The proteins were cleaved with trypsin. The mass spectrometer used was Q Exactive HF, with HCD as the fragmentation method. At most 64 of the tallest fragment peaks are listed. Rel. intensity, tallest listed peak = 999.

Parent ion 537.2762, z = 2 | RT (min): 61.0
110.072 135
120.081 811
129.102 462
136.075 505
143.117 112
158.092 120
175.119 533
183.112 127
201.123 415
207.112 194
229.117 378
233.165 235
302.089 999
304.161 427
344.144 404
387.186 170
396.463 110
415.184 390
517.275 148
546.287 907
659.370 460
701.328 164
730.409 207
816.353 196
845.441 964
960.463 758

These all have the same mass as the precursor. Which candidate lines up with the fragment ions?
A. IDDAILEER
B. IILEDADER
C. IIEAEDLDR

A. The number of matched b and y ions is 10 for A, 3 for B and 2 for C.

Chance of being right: 99%
Annotated peaks: 158.092 y1-NH3; 175.119 y1; 201.123 a2; 229.117 b2; 304.161 y2; 344.144 b3; 387.186 a4; 415.184 b4; 546.287 y4; 659.370 y5; 730.409 y6; 845.441 y7; 960.463 y8